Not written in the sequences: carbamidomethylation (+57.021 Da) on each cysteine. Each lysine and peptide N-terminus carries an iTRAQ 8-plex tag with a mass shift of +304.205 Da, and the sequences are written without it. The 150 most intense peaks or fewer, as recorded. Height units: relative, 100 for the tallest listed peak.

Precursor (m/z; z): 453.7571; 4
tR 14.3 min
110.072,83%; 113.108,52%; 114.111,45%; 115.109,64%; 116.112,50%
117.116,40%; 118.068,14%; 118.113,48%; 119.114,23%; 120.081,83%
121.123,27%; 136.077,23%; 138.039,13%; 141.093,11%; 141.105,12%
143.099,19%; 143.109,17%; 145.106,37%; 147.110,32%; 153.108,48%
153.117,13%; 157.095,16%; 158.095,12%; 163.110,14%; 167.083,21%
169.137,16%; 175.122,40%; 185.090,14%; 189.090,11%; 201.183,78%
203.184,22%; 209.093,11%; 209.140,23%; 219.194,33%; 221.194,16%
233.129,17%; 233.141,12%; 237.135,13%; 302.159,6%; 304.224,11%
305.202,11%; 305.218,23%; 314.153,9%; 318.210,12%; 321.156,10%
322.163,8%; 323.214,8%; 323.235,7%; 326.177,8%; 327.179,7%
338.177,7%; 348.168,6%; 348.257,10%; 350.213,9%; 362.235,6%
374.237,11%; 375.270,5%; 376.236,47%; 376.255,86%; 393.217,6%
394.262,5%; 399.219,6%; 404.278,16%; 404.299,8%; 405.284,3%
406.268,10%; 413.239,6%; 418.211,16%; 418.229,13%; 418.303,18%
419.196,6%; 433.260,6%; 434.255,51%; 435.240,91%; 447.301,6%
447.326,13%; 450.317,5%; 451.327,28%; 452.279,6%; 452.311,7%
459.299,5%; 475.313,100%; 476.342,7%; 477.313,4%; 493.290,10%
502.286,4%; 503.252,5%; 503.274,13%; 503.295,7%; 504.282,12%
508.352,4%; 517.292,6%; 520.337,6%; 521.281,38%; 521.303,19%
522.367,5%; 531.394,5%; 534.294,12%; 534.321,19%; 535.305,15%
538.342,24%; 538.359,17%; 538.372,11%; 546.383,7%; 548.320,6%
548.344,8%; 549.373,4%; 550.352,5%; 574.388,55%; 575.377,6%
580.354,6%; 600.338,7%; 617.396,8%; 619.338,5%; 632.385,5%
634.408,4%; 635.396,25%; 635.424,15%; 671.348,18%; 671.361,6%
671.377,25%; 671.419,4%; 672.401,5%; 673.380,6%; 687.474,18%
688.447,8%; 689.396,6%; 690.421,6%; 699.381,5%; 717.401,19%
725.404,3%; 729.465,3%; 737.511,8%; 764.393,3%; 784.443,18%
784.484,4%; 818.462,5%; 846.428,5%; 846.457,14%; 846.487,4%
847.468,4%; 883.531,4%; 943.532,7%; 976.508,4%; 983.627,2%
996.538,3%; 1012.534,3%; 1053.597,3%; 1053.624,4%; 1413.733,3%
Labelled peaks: y1 +K = 451.327 | y2 +S = 538.342 | y3 +P = 635.396 | y3++ = 318.210 | b1 +E = 434.255 | b2 +S = 521.281 | b4 +PV = 717.401 | b5 +E = 846.457 | y2-H2O = 520.337 | y3-H2O = 617.396 | b2-H2O = 503.274 | b3-H2O = 600.338 | b4-H2O = 699.381 | b7-H2O = 1012.534 | a2 = 493.290 | tag reporter = 113.108 | tag reporter = 114.111 | tag reporter = 115.109 | tag reporter = 116.112 | tag reporter = 117.116 | tag reporter = 118.113 | tag reporter = 119.114 | b5 isotope = 847.468
Peptide: ESPVEPSFPSK
Assignment confidence: 0.90
Modified residues: only the fixed ones; Molecular formula: C68[13C]14H130N18[15N]2O25; Monoisotopic mass: 1810.9926 Da; Precursor mass error: +3.7 ppm; Intensity explained: 24%; Protein match: Long chain acyl-CoA synthetase (Ahy_B09g095788, A0A444XHC5)

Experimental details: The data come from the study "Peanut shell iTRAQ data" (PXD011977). The sample under study is from Arachis hypogaea. Conditions of this sample: run type: fraction series; material: shell; extract: high-pH reversed-phase peptide fraction; itraq channels: mixed treatment conditions. The protein sample was treated with trypsin for digestion. MS/MS acquired on TripleTOF 5600.